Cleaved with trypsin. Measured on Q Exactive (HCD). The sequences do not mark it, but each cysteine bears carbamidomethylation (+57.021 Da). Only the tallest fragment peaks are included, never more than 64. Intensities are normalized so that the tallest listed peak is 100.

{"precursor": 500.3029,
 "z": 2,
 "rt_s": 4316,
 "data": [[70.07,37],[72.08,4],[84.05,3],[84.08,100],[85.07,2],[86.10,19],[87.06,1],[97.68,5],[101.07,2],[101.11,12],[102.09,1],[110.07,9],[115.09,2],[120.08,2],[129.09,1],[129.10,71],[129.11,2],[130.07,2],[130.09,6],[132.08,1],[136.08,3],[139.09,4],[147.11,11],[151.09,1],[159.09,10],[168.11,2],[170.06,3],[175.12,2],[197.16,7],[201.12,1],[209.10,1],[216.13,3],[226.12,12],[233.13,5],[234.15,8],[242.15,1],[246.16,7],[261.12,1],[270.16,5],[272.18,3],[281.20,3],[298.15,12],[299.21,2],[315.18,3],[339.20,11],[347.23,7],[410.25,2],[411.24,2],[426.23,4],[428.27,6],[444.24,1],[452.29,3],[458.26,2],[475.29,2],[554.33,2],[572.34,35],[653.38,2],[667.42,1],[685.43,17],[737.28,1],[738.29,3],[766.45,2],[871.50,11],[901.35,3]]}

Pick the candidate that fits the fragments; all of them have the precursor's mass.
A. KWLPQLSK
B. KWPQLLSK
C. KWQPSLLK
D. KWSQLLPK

A = KWLPQLSK.

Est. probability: 0.99
Peak labels:
- imm. P, 70.07
- imm. Q-NH3, 84.05
- imm. K-NH3, 84.08
- imm. L/I, 86.10
- imm. Q, 101.07
- a1, 101.11
- y1-H2O, 129.10
- y1-NH3, 130.09
- y1, 147.11
- imm. W, 159.09
- internal-LS, 201.12
- y2-H2O, 216.13
- internal-PQ, 226.12
- y2, 234.15
- internal-QL, 242.15
- b2-NH3, 298.15
- b2, 315.18
- internal-LPQ, 339.20
- y3, 347.23
- b3-H2O, 410.25
- b3-NH3, 411.24
- b3, 428.27
- internal-LPQL, 452.29
- y4-NH3, 458.26
- y4, 475.29
- y5-H2O, 554.33
- y5, 572.34
- b5, 653.38
- y6-H2O, 667.42
- y6, 685.43
- y7, 871.50